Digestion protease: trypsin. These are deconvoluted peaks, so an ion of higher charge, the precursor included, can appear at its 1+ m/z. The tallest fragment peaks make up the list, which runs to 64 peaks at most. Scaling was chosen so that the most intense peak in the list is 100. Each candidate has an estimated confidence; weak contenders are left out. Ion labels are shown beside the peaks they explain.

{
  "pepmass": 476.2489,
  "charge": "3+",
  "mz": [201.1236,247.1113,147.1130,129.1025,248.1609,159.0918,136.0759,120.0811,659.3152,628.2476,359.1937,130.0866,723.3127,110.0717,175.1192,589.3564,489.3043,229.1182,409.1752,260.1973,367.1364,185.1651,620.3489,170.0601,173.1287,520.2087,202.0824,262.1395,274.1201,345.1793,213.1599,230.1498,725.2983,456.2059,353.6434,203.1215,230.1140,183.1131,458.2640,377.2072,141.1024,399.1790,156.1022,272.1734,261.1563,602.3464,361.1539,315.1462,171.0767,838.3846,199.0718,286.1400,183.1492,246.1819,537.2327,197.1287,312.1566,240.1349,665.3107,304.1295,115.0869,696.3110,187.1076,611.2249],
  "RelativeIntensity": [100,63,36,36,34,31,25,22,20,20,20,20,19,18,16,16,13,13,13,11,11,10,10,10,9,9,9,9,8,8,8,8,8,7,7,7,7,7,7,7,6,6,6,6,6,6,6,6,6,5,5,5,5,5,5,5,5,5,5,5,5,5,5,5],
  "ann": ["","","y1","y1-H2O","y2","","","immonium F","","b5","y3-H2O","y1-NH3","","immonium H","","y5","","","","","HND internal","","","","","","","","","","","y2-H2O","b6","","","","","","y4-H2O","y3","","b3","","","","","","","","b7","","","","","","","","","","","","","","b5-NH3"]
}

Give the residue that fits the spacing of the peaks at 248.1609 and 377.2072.
Gap 129.0463: glutamate (E), residue mass 129.0426.

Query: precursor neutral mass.
1425.725 Da, obtained as 3 × (m/z − 1.00728).

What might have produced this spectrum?
NFHNDPLIVETK
Reliability: 0.99